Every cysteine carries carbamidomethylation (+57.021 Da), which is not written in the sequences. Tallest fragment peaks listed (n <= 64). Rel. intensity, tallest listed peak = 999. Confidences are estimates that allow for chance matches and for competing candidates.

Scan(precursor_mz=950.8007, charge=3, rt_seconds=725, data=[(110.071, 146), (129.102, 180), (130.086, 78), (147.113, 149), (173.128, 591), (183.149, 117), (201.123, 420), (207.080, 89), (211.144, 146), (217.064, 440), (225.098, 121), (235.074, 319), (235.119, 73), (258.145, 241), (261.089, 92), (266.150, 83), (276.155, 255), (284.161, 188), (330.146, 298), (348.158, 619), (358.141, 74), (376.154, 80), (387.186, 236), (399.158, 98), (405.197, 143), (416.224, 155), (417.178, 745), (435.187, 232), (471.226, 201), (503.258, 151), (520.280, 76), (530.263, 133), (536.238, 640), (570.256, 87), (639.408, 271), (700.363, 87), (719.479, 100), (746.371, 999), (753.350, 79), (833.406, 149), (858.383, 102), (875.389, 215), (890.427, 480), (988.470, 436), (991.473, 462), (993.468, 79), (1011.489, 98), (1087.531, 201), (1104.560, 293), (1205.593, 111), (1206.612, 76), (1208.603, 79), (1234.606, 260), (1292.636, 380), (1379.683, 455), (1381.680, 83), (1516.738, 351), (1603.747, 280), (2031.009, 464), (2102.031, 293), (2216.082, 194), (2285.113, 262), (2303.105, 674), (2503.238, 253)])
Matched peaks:
immonium H	110.07
y1-H2O	129.10
y1-NH3	130.09
y1	147.11
a2	173.13
internal PI-CO	183.15
b2	201.12
internal M[+15.9949]S-CO	207.08
internal PI	211.14
internal M[+15.9949]S-H2O	217.06
internal SH	225.10
internal M[+15.9949]S	235.07
y2-H2O	258.15
internal ME	261.09
y2	276.16
b3-CH4SO	284.16
b3-H2O	330.15
b3	348.16
y3-H2O	387.19
internal SHSS	399.16
y3	405.20
b4-H2O	417.18
b4	435.19
internal PIME	471.23
b5-H2O	530.26
y4	536.24
y6	746.37
y7	833.41
y8	890.43
y9	991.47
y10-NH3	1087.53
y10	1104.56
y11	1205.59
y24^2+	1208.60
y12	1292.64
y13	1379.68
y14	1516.74
y15	1603.75
y20	2031.01
y21	2102.03
y22	2216.08
y23-H2O	2285.11
y23	2303.11
y25	2503.24
Potential peptides:
1) SLM[+15.9949]SISNAGSGLLSHSSTLTGSPIMEEK (0.99)
Mods: oxidation on M3
Molecular formula: C118H200N32O45S2
Explained intensity: 83%
Cleavages seen: 21 of 27

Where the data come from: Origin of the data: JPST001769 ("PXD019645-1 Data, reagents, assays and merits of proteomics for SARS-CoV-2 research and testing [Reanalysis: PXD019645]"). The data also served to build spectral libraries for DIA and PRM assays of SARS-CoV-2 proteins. Digest: trypsin. MS instrument: Orbitrap Fusion Lumos.